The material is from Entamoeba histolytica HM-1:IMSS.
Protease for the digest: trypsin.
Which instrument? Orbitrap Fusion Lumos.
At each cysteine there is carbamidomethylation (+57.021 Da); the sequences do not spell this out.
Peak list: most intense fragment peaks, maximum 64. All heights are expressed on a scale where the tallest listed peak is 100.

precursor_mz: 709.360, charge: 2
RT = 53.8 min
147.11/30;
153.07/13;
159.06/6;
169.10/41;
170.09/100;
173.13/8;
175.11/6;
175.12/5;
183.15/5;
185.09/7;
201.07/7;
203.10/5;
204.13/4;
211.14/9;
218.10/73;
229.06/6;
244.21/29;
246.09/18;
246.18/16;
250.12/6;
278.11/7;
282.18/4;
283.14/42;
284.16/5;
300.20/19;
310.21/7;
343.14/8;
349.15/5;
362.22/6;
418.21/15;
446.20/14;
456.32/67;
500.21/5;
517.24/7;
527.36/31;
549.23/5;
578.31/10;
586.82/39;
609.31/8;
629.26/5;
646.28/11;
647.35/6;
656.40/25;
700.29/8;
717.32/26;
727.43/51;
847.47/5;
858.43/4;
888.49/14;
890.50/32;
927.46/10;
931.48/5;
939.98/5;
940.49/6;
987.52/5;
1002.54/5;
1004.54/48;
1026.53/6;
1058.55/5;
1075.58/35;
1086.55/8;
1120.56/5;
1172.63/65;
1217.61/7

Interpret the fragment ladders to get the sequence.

With m/z 709.360 and charge 2+, the precursor has a neutral mass of 1416.705 Da.

y ions, from the C-terminus, starting at water plus a proton (19.018):
y1 147.11: +128.09 = K
y2 246.18: +99.07 = V
y4 456.32: +210.14 = a gap (could be L/I + P, in either order)
y5 527.36: +71.04 = A
y6 656.40: +129.04 = E
y7 727.43: +71.03 = A
y8 890.50: +163.07 = Y
y9 1004.54: +114.04 = N
y10 1075.58: +71.04 = A
y11 1172.63: +97.05 = P
The gap from the last y ion to the whole peptide (MH+) is 245.08, which corresponds to a gap (could be M + N, in either order)

Take a proton (1.007) as the start and read the b series from the N-terminus:
b2 246.09: +245.08 = a gap (could be M + N, in either order)
b3 343.14: +97.05 = P

The steps fix [gap 245.08]PANYAEA[gap 210.14]VK, where a mass stands for residues that they leave open.

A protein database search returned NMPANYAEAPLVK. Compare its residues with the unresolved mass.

- NM: calculated 245.083, observed 245.08
- PL: calculated 210.137, observed 210.14
Total: 1416.707 Da calculated, 1416.705 Da from the precursor.

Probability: 99%
Fragment annotation: a2 218.10, y4 456.32, y11 1172.63, y7 727.43, y9 1004.54, PAN internal 283.14, PA internal 169.10, y11++ 586.82, y10 1075.58, y8 890.50, y5 527.36, y1 147.11, y6 656.40, b2 246.09, y2 246.18, PANY internal 446.20, PANYAE internal 646.28, y11-NH3++ 578.31, PL internal 211.14, b3 343.14, PLV internal 310.21, NY internal 278.11, PANYA internal 517.24, b2-NH3 229.06, NY-CO internal 250.12, y9-NH3 987.52, y10-NH3 1058.55, PL-CO internal 183.15, ANY internal 349.15, APL internal 282.18